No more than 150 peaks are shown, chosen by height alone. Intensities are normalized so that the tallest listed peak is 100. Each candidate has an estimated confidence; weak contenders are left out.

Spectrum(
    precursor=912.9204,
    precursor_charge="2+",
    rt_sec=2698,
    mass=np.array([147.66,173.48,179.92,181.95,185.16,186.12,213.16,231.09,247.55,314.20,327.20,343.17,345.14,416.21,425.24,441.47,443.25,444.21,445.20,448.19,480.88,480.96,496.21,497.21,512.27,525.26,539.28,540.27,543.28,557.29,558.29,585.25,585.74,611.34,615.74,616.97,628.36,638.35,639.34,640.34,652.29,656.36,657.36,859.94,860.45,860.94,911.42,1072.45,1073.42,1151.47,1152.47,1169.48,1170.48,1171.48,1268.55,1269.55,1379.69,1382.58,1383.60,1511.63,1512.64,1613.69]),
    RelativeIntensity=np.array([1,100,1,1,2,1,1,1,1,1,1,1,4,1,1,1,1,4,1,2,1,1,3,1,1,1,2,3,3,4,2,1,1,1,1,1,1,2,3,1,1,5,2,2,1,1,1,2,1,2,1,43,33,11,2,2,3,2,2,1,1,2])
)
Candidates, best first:
1. IVTENVPC(cm)GTTGVTC(cm)SK, high, 99%
PTMs: carboxymethylation on C8 and carboxymethylation on C15
Mass error: -1.0 ppm
Intensity explained: 51%
Bonds covered: 7 of 16
From protein: Mucin 5B, oligomeric mucus/gel-forming (MUC5B, A0A8W4FBP7)
Taxon: Sus scrofa
Residues the ladder does not order: I1-V2, P7-T11, G12-V13, T14-K17
Peak identities: 185.16 (a2), 213.16 (b2), 314.20 (b3), 345.14 (int(TEN)), 425.24 (b4-H2O), 443.25 (b4), 444.21 (int(VTEN)), 496.21 (y4), 497.21 (y4 isotope), 539.28 (b5-H2O), 540.27 (b5-NH3), 557.29 (b5), 585.25 (y11++), 585.74 (y11++ isotope), 628.36 (a6), 638.35 (b6-H2O), 639.34 (b6-NH3), 640.34 (b6-NH3 isotope), 652.29 (y6), 656.36 (b6), 657.36 (b6 isotope), 1151.47 (y11-H2O), 1152.47 (y11-H2O isotope), 1169.48 (y11), 1170.48 (y11 isotope), 1171.48 (y11 2nd isotope), 1268.55 (y12), 1269.55 (y12 isotope), 1382.58 (y13), 1511.63 (y14), 1512.64 (y14 isotope)

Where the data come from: Sample from Sus scrofa. Recorded for this sample: material: vocal fold; treatment: decellularized. The protease here was trypsin. These spectra were measured on Orbitrap Fusion.